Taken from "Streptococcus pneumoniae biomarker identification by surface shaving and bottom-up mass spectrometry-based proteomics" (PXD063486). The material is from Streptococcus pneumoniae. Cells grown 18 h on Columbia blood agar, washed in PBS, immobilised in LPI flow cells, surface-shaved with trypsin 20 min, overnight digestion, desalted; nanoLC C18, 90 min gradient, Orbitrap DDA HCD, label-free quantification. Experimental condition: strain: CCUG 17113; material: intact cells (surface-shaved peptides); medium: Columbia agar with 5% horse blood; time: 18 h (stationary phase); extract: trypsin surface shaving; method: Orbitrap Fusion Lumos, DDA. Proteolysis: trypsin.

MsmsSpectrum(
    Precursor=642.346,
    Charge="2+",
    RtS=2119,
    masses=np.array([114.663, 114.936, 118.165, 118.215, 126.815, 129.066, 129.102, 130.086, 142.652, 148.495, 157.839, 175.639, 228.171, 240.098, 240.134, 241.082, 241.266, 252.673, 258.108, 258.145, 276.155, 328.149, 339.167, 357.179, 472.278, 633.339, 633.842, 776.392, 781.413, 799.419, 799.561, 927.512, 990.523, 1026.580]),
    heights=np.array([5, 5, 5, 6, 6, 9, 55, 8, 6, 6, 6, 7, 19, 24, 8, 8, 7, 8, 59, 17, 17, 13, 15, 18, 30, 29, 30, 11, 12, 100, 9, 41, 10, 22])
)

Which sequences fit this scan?
1) EQVKPETPVEK (very high, 99%)

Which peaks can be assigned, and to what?
129.102 is y1-H2O+, 130.086 is y1-NH3+, 228.171 is internal VK, 240.098 is b2-H2O+, 241.082 is b2-NH3+, 258.108 is b2+, 258.145 is y2-H2O+, 276.155 is y2+, 328.149 is internal PET, 339.167 is b3-H2O+, 357.179 is b3+, 472.278 is y4+, 633.339 is p-H2O++, 633.842 is p-NH3++, 781.413 is y7-H2O+, 799.419 is y7+, 927.512 is y8+, 990.523 is b9-H2O+, 1026.580 is y9+